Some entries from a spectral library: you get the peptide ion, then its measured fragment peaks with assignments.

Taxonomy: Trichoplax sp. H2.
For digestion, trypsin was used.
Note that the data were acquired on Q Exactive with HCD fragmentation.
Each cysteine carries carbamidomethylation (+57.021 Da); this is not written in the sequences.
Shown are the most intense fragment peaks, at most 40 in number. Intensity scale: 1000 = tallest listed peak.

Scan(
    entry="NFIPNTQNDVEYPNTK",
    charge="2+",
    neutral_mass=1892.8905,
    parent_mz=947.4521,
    ms2=[(138.054,37),(175.086,51),(212.102,186,"internal PN"),(233.486,36),(234.123,1000,"a2"),(262.118,927,"b2"),(313.150,150,"internal PNT"),(316.166,68),(357.191,85,"b3-H2O"),(358.177,63,"b3-NH3"),(375.202,781,"b3"),(398.383,40),(459.257,486,"y4"),(622.315,324,"y5"),(751.352,243,"y6"),(751.844,70,"y13-NH3++"),(760.351,374,"y13++"),(816.893,55,"y14++"),(850.426,73,"y7"),(883.487,200),(965.464,50,"y8"),(1061.457,61),(1079.497,180,"y9"),(1131.486,45),(1138.427,43),(1308.614,65,"y11"),(1502.683,59,"y13-NH3"),(1519.701,826,"y13")]
)
Confidence in the match: near certain

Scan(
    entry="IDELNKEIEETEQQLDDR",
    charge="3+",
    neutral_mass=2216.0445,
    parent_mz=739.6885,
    ms2=[(173.128,112),(175.119,546,"y1"),(183.113,120),(201.123,140,"a2"),(203.104,63,"internal ET-CO"),(213.087,137,"internal ET-H2O"),(215.139,99),(226.117,99),(229.118,477,"b2"),(231.097,118,"internal ET"),(240.098,124),(245.076,86,"internal DE"),(261.973,108),(290.146,1000,"y2"),(314.657,101,"y5-H2O++"),(324.117,96),(351.128,70),(358.158,415,"b3"),(378.686,119,"y6-H2O++"),(405.170,578,"y3"),(518.254,538,"y4"),(557.797,69),(614.312,71),(646.311,419,"y5"),(648.821,94,"b11-H2O++"),(751.888,112),(752.390,113),(757.349,287,"y6-NH3"),(758.340,85),(774.374,448,"y6"),(842.423,214,"b7"),(903.410,316,"y7"),(955.499,98,"b8"),(956.515,70),(986.461,102,"y8-H2O"),(987.450,75,"y8-NH3"),(995.480,82),(1004.464,128,"y8"),(1052.501,111,"y17++"),(1133.508,136,"y9")]
)
Confidence in the match: near certain

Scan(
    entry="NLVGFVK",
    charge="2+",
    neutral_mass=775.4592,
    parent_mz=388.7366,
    ms2=[(60.045,19),(70.066,145),(72.081,393,"imm V"),(84.081,99,"imm K-NH3"),(86.097,1000,"imm L/I"),(86.101,17),(87.056,53,"a1"),(88.040,58),(90.055,32),(96.756,47),(110.072,16),(120.081,191,"imm F"),(129.054,18),(129.102,136,"y1-H2O"),(130.086,78,"y1-NH3"),(136.076,40),(143.118,15),(147.113,131,"y1"),(155.118,20),(173.128,109),(175.119,56),(183.112,64),(185.164,18),(200.139,201,"a2"),(201.123,47),(223.107,83),(228.134,35,"b2"),(229.117,17),(246.180,48,"y2"),(260.196,15),(261.972,19),(304.165,44,"internal VGF"),(327.201,15,"b3"),(371.710,15),(393.247,15,"y3"),(450.269,51,"y4"),(475.196,18),(484.323,21),(526.273,41),(549.335,53,"y5")]
)
Confidence in the match: near certain